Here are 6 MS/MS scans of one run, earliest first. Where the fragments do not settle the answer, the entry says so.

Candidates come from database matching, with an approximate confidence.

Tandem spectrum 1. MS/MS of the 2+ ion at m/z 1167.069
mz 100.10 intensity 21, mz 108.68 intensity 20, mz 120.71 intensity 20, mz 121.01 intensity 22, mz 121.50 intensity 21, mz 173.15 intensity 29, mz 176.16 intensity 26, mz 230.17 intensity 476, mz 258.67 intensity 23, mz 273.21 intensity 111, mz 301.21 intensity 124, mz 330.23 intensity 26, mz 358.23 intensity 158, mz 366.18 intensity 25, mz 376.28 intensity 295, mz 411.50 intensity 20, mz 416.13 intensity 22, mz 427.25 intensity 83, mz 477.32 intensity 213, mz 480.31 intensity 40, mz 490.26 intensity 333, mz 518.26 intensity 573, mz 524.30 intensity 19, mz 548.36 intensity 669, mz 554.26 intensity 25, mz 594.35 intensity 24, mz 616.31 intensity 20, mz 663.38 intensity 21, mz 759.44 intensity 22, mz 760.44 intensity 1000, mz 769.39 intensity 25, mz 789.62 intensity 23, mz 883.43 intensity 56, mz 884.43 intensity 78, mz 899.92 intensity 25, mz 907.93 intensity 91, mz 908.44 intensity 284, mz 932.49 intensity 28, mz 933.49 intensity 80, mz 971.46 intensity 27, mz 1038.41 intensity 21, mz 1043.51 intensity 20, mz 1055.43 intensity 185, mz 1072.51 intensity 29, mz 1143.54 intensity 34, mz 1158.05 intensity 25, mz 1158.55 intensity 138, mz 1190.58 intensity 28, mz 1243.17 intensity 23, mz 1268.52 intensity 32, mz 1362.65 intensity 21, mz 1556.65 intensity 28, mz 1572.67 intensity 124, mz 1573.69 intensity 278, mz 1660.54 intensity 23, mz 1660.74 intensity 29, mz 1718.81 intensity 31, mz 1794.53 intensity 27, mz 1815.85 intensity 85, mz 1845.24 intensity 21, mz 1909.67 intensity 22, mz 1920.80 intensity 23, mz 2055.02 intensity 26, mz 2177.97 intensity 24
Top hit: (+229.16)-AGC(+57.02)PPGNSTAGSNGDPDATK(+229.16) picked at isotope +1, 0.85; alternatively (+229.16)-AGC(+57.02)PPGN(+0.98)STAGSNGDPDATK(+229.16), 0.10
Deamidation and a 13C precursor both add about 1 Da.
Elemental formula: C89[13C]8H156N26[15N]2O36S; Monoisotopic mass: 2331.1167 Da; Order not fixed by the main ion series: P4-G6, T9-A10, G11-N13, G14-D15
Peaks accounted for, assuming the first:
- cleaved tag, 230.17
- a1, 273.21
- b1, 301.21
- a2, 330.23
- b2, 358.23
- int. PPGN, 366.18
- y1, 376.28
- y2, 477.32
- a3, 490.26
- b3, 518.26
- y3, 548.36
- int. PPGNST, 554.26
- y4, 663.38
- y5, 760.44
- b6, 769.39
- b7, 883.43
- b7 isotope, 884.43
- y17 2+, 907.93
- y17 2+ isotope, 908.44
- y7, 932.49
- y7 isotope, 933.49
- p-NH3 2+, 1158.05
- p-NH3 2+ isotope, 1158.55
- y10, 1190.58
- y12, 1362.65
- b15, 1572.67

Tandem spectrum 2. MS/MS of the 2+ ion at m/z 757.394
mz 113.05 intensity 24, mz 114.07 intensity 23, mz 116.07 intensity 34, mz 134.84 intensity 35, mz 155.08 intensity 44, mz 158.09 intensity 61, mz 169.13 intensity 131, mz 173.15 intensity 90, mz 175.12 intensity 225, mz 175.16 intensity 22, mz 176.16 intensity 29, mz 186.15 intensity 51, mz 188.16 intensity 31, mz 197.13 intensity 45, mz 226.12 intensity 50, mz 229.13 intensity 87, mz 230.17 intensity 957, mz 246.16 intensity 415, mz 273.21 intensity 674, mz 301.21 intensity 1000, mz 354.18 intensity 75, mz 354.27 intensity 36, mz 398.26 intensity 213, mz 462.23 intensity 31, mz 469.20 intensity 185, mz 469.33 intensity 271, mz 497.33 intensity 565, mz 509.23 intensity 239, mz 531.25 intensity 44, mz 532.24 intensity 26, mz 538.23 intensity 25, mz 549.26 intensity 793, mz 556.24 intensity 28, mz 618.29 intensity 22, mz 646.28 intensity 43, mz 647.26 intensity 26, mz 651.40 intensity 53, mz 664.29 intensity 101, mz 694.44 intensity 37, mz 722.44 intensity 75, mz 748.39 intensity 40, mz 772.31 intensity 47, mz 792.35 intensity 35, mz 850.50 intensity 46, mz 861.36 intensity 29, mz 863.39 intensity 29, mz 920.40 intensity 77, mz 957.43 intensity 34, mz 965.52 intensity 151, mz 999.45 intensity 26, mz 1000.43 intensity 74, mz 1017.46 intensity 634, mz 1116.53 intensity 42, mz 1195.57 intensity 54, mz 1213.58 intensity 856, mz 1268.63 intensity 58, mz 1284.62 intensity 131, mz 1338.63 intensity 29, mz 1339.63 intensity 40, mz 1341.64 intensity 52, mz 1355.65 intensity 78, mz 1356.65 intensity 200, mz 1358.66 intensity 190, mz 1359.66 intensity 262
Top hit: (+229.16)-APVPGAQN(+0.98)SSEAR, 0.99
Elemental formula: C60[13C]4H105N18[15N]O23; Monoisotopic mass: 1512.7735 Da; Source protein: Stomatin-like protein 2, mitochondrial (Stoml2, Q4FZT0); Protein positions: 322-334; Organism: Rattus norvegicus; Order not fixed by the main ion series: S10-E11
Peaks accounted for:
- int. PG, 155.08
- y1-NH3, 158.09
- int. PV-CO, 169.13
- y1, 175.12
- int. PV, 197.13
- int. PGA, 226.12
- y2-NH3, 229.13
- cleaved tag, 230.17
- y2, 246.16
- a1, 273.21
- b1, 301.21
- int. PGAQ, 354.18
- b2, 398.26
- y4, 462.23
- int. PGAQN(+0.98), 469.20
- a3, 469.33
- b3, 497.33
- y10 2+, 509.23
- y5-H2O, 531.25
- y5-NH3, 532.24
- y5, 549.26
- int. PGAQN(+0.98)S, 556.24
- y6-H2O, 646.28
- y6-NH3, 647.26
- b5, 651.40
- y6, 664.29
- a6, 694.44
- b6, 722.44
- p-H2O 2+, 748.39
- y7, 792.35
- b7, 850.50
- y8, 863.39
- y9, 920.40
- b8, 965.52
- y10-H2O, 999.45
- y10-NH3, 1000.43
- y10, 1017.46
- y11, 1116.53
- y12-H2O, 1195.57
- y12, 1213.58
- b11, 1268.63

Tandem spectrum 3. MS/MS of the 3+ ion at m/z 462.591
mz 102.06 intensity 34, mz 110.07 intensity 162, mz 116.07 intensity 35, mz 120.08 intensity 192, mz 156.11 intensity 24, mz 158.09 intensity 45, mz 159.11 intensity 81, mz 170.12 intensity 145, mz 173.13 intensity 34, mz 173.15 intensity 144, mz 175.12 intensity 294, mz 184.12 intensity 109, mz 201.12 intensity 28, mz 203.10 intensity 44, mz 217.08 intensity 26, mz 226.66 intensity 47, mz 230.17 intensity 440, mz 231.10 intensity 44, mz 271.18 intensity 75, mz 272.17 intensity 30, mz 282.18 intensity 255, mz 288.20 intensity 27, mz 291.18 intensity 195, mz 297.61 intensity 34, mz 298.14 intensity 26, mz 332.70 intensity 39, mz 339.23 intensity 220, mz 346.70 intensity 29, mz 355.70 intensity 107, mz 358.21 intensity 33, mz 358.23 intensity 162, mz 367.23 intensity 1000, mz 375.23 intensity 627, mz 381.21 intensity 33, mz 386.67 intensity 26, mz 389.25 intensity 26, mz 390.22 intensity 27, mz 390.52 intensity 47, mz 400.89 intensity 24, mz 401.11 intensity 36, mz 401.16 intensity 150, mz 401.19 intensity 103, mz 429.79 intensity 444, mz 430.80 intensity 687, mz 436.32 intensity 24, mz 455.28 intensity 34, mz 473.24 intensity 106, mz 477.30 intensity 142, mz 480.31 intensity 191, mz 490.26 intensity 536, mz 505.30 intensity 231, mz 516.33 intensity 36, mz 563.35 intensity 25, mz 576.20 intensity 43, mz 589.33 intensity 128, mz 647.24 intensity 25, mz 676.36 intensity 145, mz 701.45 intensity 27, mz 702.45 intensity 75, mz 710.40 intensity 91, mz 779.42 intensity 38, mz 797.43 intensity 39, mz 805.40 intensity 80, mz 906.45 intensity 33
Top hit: (+229.16)-HITESVN(+0.98)SIR, 0.99
Elemental formula: C56[13C]4H101N16[15N]O20; Monoisotopic mass: 1384.7513 Da; Source protein: 1-phosphatidylinositol 4,5-bisphosphate phosphodiesterase beta-3 (Plcb3, Q99JE6); Protein positions: 1128-1137; Organism: Rattus norvegicus; Order not fixed by the main ion series: none
Peaks accounted for:
- immonium E, 102.06
- immonium H, 110.07
- y1-NH3, 158.09
- int. SI-CO, 173.13
- y1, 175.12
- b1 2+, 184.12
- int. SI, 201.12
- int. TE-CO, 203.10
- int. ES, 217.08
- cleaved tag, 230.17
- int. TE, 231.10
- y2-NH3, 271.18
- b3-H2O 2+, 282.18
- y2, 288.20
- b3 2+, 291.18
- a1, 339.23
- b4-H2O 2+, 346.70
- b4 2+, 355.70
- y3-NH3, 358.21
- b1, 367.23
- y3, 375.23
- b5-H2O 2+, 390.22
- y4-NH3, 473.24
- b2, 480.31
- y4, 490.26
- b3-H2O, 563.35
- y5, 589.33
- y6, 676.36
- b4, 710.40
- b5-H2O, 779.42
- b5, 797.43
- y7, 805.40
- y8, 906.45

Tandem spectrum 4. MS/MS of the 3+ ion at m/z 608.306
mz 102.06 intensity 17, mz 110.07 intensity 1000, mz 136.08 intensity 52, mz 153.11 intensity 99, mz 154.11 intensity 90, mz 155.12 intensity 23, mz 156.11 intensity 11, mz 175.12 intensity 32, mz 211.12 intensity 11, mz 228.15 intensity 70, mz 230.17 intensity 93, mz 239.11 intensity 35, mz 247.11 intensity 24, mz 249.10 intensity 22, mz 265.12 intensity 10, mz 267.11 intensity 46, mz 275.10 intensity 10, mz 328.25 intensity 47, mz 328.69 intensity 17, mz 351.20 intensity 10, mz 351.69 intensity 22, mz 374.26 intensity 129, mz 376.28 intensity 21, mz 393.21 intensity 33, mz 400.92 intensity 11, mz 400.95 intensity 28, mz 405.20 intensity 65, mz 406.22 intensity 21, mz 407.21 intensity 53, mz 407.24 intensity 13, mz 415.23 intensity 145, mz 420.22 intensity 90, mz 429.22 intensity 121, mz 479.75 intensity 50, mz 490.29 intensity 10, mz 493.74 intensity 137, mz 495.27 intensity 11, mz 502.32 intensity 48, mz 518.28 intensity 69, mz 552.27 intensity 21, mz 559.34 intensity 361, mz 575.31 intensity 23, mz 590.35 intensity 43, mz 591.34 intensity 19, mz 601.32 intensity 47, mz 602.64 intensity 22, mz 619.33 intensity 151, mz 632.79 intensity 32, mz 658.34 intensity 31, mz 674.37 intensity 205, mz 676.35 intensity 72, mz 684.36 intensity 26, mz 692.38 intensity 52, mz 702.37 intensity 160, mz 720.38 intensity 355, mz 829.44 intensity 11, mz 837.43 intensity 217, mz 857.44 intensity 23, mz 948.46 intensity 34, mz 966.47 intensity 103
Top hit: none found

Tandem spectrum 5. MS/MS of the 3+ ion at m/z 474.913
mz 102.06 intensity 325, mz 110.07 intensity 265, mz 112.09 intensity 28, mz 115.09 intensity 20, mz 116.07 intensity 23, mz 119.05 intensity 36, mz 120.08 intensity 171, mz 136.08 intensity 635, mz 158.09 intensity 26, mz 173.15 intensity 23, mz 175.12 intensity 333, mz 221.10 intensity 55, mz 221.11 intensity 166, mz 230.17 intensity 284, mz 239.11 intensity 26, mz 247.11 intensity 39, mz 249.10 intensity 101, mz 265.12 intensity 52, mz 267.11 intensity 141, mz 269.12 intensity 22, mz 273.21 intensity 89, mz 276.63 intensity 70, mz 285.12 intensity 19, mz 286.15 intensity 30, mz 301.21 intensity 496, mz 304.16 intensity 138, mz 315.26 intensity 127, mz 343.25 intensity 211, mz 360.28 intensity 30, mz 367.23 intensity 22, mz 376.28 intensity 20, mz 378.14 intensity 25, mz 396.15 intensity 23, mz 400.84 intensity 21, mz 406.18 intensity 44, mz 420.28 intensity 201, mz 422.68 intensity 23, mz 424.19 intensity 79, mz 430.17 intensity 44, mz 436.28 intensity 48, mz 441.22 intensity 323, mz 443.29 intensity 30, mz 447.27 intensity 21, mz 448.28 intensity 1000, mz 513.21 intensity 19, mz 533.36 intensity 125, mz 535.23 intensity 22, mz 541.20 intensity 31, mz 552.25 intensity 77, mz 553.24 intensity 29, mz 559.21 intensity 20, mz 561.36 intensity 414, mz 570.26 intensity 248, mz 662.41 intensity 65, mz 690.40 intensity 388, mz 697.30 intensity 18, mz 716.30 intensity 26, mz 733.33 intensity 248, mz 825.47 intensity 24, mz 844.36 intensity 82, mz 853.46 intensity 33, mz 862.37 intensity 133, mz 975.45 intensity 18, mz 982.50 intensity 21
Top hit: (+229.16)-AFIEYEHER, 0.99
Elemental formula: C62[13C]4H96N15[15N]O19; Monoisotopic mass: 1421.7142 Da; Order not fixed by the main ion series: none
Peaks accounted for:
- immonium E, 102.06
- immonium H, 110.07
- immonium R-NH3, 112.09
- immonium F, 120.08
- immonium Y, 136.08
- y1-NH3, 158.09
- y1, 175.12
- y3 2+, 221.11
- cleaved tag, 230.17
- int. EH-CO, 239.11
- int. EH-H2O, 249.10
- int. EH, 267.11
- a1, 273.21
- y4-H2O 2+, 276.63
- y2-H2O, 286.15
- b1, 301.21
- y2, 304.16
- int. EHE-H2O, 378.14
- int. EHE, 396.15
- a2, 420.28
- y6-H2O 2+, 422.68
- y3-NH3, 424.19
- int. YEH, 430.17
- y3, 441.22
- b2, 448.28
- a3, 533.36
- y4-H2O, 552.25
- y4-NH3, 553.24
- int. EYEH, 559.21
- b3, 561.36
- y4, 570.26
- a4, 662.41
- b4, 690.40
- y5-NH3, 716.30
- y5, 733.33
- a5, 825.47
- y6-H2O, 844.36
- b5, 853.46
- y6, 862.37
- y7, 975.45
- b6, 982.50

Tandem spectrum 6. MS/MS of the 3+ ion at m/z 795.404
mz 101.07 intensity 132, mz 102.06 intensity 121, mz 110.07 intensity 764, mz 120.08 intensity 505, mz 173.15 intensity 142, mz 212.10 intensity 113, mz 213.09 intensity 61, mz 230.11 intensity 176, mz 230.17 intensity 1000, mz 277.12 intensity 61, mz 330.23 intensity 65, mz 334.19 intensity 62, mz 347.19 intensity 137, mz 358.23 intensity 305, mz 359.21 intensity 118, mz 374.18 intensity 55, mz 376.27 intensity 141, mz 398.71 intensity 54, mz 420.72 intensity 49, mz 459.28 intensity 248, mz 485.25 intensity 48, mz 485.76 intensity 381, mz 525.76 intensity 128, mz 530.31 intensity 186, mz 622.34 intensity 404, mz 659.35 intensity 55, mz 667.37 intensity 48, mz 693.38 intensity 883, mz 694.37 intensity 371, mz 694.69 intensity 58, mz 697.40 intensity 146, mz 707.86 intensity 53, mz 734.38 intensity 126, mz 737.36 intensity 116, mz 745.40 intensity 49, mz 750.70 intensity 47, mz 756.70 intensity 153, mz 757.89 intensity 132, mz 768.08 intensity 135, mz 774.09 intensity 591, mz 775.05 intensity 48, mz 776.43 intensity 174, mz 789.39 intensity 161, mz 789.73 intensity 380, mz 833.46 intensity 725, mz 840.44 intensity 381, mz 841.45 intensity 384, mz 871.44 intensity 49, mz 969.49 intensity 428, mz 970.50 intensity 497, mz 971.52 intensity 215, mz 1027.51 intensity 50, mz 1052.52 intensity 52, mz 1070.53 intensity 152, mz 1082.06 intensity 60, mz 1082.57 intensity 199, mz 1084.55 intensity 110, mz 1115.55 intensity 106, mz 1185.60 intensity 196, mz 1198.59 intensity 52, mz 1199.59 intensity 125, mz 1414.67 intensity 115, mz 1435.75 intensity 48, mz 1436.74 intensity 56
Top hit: (+229.16)-QTYAFETQTNHGK(+229.16)DER picked at isotope +1, 0.35; alternatively (+229.16)-QTYAFETQTN(+0.98)HGK(+229.16)DER, 0.35; alternatively (+229.16)-QTYAFETQ(+0.98)TNHGK(+229.16)DER, 0.20
Source protein: Rho-GAP domain-containing protein (Arhgap30, A6JFZ1); Protein positions: 1088-1103; Organism: Rattus norvegicus
Peaks accounted for, assuming the first:
- immonium Q, 101.07
- immonium E, 102.06
- immonium H, 110.07
- immonium F, 120.08
- int. TQ-H2O, 212.10
- int. TQ, 230.11
- cleaved tag, 230.17
- int. FE, 277.12
- a1, 330.23
- b1, 358.23
- b2, 459.28
- y6 2+, 485.76
- int. GK(+229.16)D, 530.31
- b3, 622.34
- int. GK(+229.16)DE, 659.35
- int. HGK(+229.16)D, 667.37
- b4, 693.38
- y10 2+, 707.86
- p-NH3 3+, 789.39
- p-NH3 3+ isotope, 789.73
- y5, 833.46
- b5, 840.44
- b5 isotope, 841.45
- b6, 969.49
- b7-H2O, 1052.52
- b7, 1070.53
- y8, 1185.60
- b8, 1198.59
- b8 isotope, 1199.59

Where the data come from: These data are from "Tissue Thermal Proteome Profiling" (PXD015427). The sample material stems from Rattus norvegicus. Digestion of the proteins employed trypsin. Instrument: Q Exactive (fragmentation by HCD).